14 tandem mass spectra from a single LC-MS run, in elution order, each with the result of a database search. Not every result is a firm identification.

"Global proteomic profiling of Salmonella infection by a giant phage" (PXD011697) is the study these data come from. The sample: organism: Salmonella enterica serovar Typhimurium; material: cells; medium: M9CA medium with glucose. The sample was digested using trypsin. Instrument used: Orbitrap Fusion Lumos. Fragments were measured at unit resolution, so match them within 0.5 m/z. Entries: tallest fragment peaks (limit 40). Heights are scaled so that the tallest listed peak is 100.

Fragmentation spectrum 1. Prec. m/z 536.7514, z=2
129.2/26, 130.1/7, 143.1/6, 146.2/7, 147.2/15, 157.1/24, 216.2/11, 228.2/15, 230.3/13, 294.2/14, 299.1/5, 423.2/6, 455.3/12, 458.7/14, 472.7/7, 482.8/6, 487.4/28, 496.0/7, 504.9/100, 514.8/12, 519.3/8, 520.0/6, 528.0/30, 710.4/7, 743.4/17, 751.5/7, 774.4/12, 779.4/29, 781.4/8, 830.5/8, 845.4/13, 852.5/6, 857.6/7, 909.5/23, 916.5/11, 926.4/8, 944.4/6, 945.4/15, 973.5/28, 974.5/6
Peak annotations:
* 129.2 = a2 or y1-H2O
* 147.2 = y1
* 157.1 = b2
* 228.2 = b3
* 294.2 = y2
* 299.1 = b4
* 423.2 = y3
* 458.7 = y8++
* 487.4 = y9++
* 528.0 = prec-H2O++
* 751.5 = a8
* 774.4 = y6
* 779.4 = b8
* 845.4 = y7
* 916.5 = y8
* 926.4 = b9
* 973.5 = y9
* 974.5 = y9 13C
ID: VGAATEVEM(ox)K plus a sodium ion in place of a proton (+21.982 Da), site not determined [90%]
Neutral mass: 1071.488 Da

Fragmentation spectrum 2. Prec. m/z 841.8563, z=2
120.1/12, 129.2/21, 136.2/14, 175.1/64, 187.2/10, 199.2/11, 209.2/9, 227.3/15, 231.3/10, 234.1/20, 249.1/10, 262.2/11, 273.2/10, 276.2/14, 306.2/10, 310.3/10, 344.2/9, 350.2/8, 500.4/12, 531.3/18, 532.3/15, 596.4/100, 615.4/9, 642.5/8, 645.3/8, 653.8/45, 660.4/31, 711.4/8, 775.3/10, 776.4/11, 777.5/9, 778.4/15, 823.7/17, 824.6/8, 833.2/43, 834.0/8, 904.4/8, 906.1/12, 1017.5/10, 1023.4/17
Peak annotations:
* 120.1 = immonium F
* 175.1 = y1
* 234.1 = a2
* 262.2 = b2
* 273.2 = y2-NH3
* 344.2 = y3-NH3
* 531.3 = y5
* 596.4 = y10++
* 653.8 = y11++
* 660.4 = y6
* 711.4 = y12++
* 775.3 = y7
* 833.2 = prec-H2O++
* 904.4 = y8
* 1023.4 = b8
ID: NFDN(deam)MREDEGLADR [95%]
Mods: deamidation on N4
Molecular formula: C67H103N21O28S
Intensity explained: 59%
Neutral mass: 1681.698 Da
Order not fixed by the main ion series: N1-F2, M5-R6, G10-D13

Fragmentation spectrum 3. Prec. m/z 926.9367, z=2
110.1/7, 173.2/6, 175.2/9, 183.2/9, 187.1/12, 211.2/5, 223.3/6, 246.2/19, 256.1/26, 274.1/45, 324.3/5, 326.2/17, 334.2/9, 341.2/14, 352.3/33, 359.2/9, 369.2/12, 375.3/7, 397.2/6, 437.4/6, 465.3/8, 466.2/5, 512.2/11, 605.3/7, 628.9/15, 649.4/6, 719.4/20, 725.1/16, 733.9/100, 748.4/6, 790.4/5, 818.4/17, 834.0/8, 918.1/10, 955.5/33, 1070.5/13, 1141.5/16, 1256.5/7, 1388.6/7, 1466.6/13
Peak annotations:
* 110.1 = immonium H
* 175.2 = y1
* 187.1 = b2
* 246.2 = y2 or a3
* 256.1 = b3-H2O
* 274.1 = b3
* 359.2 = a4
* 369.2 = b4-H2O
* 375.3 = y3
* 605.3 = y5
* 628.9 = y11++
* 719.4 = y6
* 725.1 = y13-H2O++
* 733.9 = y13++
* 790.4 = y14++
* 818.4 = y7
* 834.0 = y15++
* 918.1 = prec-H2O++
* 955.5 = y8
* 1070.5 = y9
* 1141.5 = y10
* 1256.5 = y11
* 1466.6 = y13
ID: ADSLPLDAN(deam)HVNTEEAR [99%]
Mods: deamidation on N9
Molecular formula: C76H121N23O31
Intensity explained: 73%
Neutral mass: 1851.859 Da
Order not fixed by the main ion series: A1-D2, P5-L6, T13-E14, E15-A16

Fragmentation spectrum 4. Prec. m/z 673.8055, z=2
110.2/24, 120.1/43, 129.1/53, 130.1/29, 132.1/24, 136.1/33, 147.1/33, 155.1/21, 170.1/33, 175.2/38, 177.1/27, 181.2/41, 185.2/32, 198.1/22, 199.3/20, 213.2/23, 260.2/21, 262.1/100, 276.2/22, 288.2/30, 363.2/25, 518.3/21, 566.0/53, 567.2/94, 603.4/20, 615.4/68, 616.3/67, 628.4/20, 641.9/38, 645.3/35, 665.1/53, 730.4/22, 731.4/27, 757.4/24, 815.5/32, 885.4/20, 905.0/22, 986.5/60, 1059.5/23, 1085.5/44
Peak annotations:
* 120.1 = immonium F
* 129.1 = y1-H2O
* 147.1 = y1
* 262.1 = b2
* 276.2 = y2
* 363.2 = y3
* 567.2 = y5
* 665.1 = prec-H2O++
* 757.4 = y6
* 885.4 = y7
* 986.5 = y8
* 1085.5 = y9
ID: NM(ox)VTQW(kyn)GFSEK [90%]
Mods: oxidation on M2 and oxidation to kynurenine on W6
Molecular formula: C58H87N15O20S
Intensity explained: 40%
Neutral mass: 1345.596 Da
Order not fixed by the main ion series: N1-M2, G7-F8

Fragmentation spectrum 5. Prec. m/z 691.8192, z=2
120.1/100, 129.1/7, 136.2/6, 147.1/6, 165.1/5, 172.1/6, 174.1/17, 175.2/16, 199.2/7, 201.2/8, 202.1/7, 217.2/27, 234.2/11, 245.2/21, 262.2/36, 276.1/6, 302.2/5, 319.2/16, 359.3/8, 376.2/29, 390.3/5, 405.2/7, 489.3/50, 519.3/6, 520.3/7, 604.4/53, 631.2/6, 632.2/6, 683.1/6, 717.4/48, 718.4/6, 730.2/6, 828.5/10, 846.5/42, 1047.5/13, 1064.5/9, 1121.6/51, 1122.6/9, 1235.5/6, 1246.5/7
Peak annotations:
* 175.2 = y1
* 234.2 = a2
* 245.2 = b2-NH3 or y2-NH3
* 262.2 = y2 or b2
* 302.2 = b3-NH3
* 319.2 = b3
* 359.3 = y3-NH3 or y6++
* 376.2 = y3
* 489.3 = y4
* 519.3 = b4-H2O
* 520.3 = b4-NH3
* 604.4 = y5
* 683.1 = prec-H2O++
* 717.4 = y6
* 718.4 = y6 13C
* 828.5 = y7-H2O
* 846.5 = y7
* 1047.5 = y8-NH3
* 1064.5 = y8
* 1121.6 = y9
* 1122.6 = y9 13C
* 1235.5 = y10
ID: FNGW(diox)ELDINSR [90%]
Mods: dioxidation on W4
Molecular formula: C60H87N17O21
Intensity explained: 65%
Neutral mass: 1381.624 Da
Order not fixed by the main ion series: N9-S10

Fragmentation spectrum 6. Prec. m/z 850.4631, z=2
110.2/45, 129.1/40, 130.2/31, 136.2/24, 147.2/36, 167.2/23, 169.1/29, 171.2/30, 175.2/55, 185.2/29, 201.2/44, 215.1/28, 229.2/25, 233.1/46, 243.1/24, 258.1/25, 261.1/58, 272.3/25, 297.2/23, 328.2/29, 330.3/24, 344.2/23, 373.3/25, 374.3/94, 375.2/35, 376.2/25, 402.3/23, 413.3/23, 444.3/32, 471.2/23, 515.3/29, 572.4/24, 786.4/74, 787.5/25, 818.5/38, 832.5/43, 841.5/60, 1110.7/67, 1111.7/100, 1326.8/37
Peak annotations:
* 175.2 = y1
* 233.1 = a2
* 243.1 = b2-H2O
* 258.1 = y2-H2O
* 261.1 = b2
* 373.3 = y3
* 374.3 = b3
* 444.3 = y4
* 471.2 = b4-NH3
* 515.3 = y5
* 572.4 = b5-NH3
* 786.4 = y8
* 787.5 = y8 13C
* 1110.7 = y11
* 1326.8 = b13
ID: M(ox)LINTPQVSAIAAPTR with an M+1 precursor [95%]
Mods: oxidation on M1
Molecular formula: C73H127N21O23S
Intensity explained: 43%
Neutral mass: 1698.912 Da (M+1 peak)
Order not fixed by the main ion series: M1-L2, N4-T5, P6-V8, S9-I11, P14-T15

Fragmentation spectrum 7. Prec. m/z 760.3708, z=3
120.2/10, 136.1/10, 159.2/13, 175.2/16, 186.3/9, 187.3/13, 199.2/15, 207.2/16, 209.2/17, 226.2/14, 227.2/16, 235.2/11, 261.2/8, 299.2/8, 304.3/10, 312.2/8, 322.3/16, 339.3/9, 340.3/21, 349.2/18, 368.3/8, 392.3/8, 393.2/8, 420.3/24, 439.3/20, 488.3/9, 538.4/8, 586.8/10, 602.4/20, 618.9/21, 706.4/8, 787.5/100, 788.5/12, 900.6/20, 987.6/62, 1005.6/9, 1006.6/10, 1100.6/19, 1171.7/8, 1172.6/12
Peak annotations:
* 136.1 = immonium Y
* 175.2 = y1
* 199.2 = a2
* 209.2 = b2-H2O
* 227.2 = b2
* 312.2 = y2
* 322.3 = b3-H2O
* 340.3 = b3
* 393.2 = y3-H2O
* 439.3 = b4
* 538.4 = b5
* 618.9 = y10++
* 787.5 = a7
ID: (+26)-ISLVVNYDIPM(ox)DSESYVHR [40%]
Neutral mass: 2278.091 Da

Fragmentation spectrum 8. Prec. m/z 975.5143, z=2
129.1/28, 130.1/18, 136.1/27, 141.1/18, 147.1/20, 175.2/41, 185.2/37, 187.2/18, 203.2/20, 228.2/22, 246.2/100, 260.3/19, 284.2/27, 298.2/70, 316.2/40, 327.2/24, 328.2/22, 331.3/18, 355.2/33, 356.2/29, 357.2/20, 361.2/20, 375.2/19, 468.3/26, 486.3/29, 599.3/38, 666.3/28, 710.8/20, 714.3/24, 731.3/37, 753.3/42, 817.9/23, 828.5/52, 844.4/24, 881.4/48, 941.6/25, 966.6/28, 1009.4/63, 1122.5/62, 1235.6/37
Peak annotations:
* 175.2 = y1
* 185.2 = b2-H2O
* 203.2 = b2
* 228.2 = y2-H2O
* 246.2 = y2
* 298.2 = b3-H2O
* 316.2 = b3
* 361.2 = y3
* 599.3 = b10++
* 666.3 = y6
* 710.8 = y12++
* 753.3 = y7
* 817.9 = y14++
* 828.5 = b7
* 881.4 = y8
* 941.6 = b8
* 966.6 = prec-H2O++
* 1009.4 = y9
* 1122.5 = y10
* 1235.6 = y11
ID: TTLVDK(cam)LLQQSGTFDAR [75%]
Neutral mass: 1949.014 Da

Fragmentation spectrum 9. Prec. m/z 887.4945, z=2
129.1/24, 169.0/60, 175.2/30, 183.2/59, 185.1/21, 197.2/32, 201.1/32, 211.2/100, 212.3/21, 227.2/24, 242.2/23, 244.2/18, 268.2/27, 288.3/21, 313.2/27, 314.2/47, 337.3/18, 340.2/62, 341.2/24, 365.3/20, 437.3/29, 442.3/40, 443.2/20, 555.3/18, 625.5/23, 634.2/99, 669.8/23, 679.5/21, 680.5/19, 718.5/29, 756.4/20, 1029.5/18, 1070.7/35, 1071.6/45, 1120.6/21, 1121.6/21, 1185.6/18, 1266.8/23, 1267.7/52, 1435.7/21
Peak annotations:
* 175.2 = y1
* 183.2 = a2
* 211.2 = b2
* 288.3 = y2
* 340.2 = b3
* 437.3 = b4
* 634.2 = y11++
* 756.4 = y6
* 1070.7 = y9
* 1266.8 = y11
ID: (+26)-LAEPAPVGEQLQNILR [85%]
Mods: an acetaldehyde adduct on the N-terminus
Intensity explained: 37%
Neutral mass: 1772.974 Da
Order not fixed by the main ion series: L1-A2, P6-V7, G8-Q10, L11-I14

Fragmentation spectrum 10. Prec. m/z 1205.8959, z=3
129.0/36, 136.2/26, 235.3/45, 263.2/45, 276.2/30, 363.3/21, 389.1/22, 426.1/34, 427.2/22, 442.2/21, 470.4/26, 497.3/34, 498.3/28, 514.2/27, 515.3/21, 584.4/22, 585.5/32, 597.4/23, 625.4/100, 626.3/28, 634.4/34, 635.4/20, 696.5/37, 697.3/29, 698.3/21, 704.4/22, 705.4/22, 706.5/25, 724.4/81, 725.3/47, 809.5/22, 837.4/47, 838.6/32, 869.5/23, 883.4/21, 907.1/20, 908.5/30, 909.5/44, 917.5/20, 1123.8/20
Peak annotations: no ion series assigned
ID: not identified
Neutral mass: 3614.666 Da

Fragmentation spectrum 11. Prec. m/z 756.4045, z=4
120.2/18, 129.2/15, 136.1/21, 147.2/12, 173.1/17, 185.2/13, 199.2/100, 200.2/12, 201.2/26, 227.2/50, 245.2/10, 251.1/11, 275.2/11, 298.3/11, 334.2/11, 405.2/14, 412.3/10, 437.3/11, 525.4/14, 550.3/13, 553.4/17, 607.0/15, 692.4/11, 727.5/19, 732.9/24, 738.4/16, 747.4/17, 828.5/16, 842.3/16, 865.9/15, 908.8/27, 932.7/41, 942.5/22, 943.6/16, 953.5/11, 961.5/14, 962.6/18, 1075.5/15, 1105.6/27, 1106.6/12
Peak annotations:
* 120.2 = immonium F
* 129.2 = y1-H2O
* 136.1 = immonium Y
* 147.2 = y1
* 199.2 = a2
* 227.2 = b2
* 275.2 = y2
* 298.3 = b3
* 412.3 = y3
* 525.4 = y4
* 553.4 = y9++
* 727.5 = y6
* 828.5 = y7
* 842.3 = y22+++
* 865.9 = y23+++
* 932.7 = y25+++
* 942.5 = y8
* 943.6 = y8 13C
* 961.5 = a10
* 1105.6 = y9
* 1106.6 = y9 13C
ID: LLAEAGFTADKPLTFDLLYNTSDLHKK with an M+1 precursor [98%]
Mods: none
Molecular formula: C139H217N33O42
Intensity explained: 62%
Neutral mass: 3021.589 Da (M+1 peak)
Order not fixed by the main ion series: G6-L18, S22-D23

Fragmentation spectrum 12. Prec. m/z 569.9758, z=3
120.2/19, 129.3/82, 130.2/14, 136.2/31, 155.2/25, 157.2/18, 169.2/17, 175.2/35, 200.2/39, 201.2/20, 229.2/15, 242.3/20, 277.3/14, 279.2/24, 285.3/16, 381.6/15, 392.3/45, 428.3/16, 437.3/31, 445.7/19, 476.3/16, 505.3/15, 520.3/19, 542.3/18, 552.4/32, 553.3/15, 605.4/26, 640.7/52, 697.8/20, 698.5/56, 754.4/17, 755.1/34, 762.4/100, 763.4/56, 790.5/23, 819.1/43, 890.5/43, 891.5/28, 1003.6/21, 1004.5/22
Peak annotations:
* 120.2 = immonium F
* 129.3 = b2
* 136.2 = immonium Y
* 157.2 = y1-H2O or b4++
* 175.2 = y1
* 200.2 = b3
* 285.3 = a4
* 428.3 = b5
* 437.3 = y3
* 445.7 = y7++
* 552.4 = y4
* 553.3 = y4 13C
* 640.7 = y10++
* 697.8 = y11++
* 754.4 = y12++
* 762.4 = y6
* 763.4 = y6 13C
* 890.5 = y7
* 891.5 = y7 13C
* 1003.6 = y8
ID: AGALDYLIKPLDFDR with an M+1 precursor [99%]
Mods: none
Molecular formula: C79H123N19O23
Intensity explained: 59%
Neutral mass: 1706.906 Da (M+1 peak)
Order not fixed by the main ion series: A1-G2, Y6-L7, P10-L11, F13-D14

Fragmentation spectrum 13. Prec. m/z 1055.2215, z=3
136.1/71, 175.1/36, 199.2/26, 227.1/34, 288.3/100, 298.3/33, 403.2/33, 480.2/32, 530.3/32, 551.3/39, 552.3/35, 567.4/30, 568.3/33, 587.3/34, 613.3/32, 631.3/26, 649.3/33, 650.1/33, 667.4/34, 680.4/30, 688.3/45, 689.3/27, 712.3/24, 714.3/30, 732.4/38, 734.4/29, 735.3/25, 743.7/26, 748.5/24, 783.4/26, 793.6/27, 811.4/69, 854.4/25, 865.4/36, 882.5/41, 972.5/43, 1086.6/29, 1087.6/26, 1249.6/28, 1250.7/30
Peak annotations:
* 136.1 = immonium Y
* 175.1 = y1
* 288.3 = y2
* 403.2 = y3
* 530.3 = b5
* 587.3 = y5
* 613.3 = b6-H2O
* 631.3 = b6
* 688.3 = y6
* 714.3 = b7-H2O
* 732.4 = b7
* 748.5 = b15++
* 783.4 = y7-H2O
* 811.4 = b8-H2O
* 865.4 = b17++
* 972.5 = y9
* 1087.6 = y10
* 1250.7 = y11
ID: LSDVDTTPVVVNGVVYALAYN(deam)GNLTALDLR [80%]
Neutral mass: 3162.643 Da

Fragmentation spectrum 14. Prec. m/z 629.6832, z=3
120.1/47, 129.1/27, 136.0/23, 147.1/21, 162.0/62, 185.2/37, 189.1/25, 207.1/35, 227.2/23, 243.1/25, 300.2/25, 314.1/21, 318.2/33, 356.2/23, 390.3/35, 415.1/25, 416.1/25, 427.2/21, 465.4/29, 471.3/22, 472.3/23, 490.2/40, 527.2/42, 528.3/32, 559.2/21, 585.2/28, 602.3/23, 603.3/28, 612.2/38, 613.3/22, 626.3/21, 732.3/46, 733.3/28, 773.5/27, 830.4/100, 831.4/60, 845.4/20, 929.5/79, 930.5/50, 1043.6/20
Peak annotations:
* 120.1 = immonium F
* 129.1 = y1-H2O
* 147.1 = y1
* 162.0 = a1
* 300.2 = b2-H2O
* 318.2 = b2
* 390.3 = y4
* 416.1 = y8++
* 465.4 = y9++
* 472.3 = b4-H2O
* 490.2 = b4
* 527.2 = y5
* 585.2 = b5-H2O
* 603.3 = b5
* 626.3 = y6
* 732.3 = b6
* 733.3 = b6 13C
* 773.5 = y7
* 830.4 = y8
* 831.4 = y8 13C
* 845.4 = b7
* 929.5 = y9
* 930.5 = y9 13C
ID: (ac)-FQTAIELIVGFVHGSVK [90%]
Mods: acetylation on the N-terminus
Molecular formula: C89H139N21O24
Intensity explained: 67%
Neutral mass: 1886.028 Da
Order not fixed by the main ion series: F1-Q2, T3-A4, G14-V16